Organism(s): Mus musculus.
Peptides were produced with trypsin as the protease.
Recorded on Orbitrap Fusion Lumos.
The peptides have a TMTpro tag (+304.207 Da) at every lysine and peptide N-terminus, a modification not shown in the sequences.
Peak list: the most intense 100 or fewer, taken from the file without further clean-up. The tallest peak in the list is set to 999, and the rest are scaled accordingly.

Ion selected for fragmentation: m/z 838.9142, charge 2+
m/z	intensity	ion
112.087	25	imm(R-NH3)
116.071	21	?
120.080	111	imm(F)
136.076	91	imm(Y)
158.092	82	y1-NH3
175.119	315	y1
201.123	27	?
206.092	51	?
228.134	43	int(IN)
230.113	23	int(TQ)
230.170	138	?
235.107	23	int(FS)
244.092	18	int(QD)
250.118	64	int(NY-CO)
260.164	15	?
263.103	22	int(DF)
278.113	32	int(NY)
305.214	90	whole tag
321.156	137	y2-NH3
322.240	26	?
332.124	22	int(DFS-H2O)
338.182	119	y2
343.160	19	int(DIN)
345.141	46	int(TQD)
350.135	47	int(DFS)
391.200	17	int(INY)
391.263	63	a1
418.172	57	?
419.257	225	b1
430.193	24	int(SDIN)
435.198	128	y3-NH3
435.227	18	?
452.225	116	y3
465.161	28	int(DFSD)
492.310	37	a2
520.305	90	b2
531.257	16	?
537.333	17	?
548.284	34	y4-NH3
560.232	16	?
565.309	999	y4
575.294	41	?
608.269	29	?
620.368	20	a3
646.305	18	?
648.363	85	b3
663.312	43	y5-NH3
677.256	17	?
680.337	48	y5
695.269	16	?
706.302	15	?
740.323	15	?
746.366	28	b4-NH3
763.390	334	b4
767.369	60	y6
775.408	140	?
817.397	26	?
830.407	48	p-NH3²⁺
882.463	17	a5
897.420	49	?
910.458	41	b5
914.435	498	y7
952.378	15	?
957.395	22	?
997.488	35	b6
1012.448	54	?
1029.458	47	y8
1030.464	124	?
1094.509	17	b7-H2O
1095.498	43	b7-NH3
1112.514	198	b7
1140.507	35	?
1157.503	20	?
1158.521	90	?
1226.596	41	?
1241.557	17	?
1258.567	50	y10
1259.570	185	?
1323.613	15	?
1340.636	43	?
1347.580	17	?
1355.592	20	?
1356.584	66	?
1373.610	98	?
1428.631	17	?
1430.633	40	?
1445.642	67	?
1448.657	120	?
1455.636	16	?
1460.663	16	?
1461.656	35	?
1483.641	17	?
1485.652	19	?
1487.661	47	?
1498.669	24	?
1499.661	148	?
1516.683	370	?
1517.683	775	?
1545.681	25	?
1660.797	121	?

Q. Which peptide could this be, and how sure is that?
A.
* NTQDFSDINYR (confidence 99%)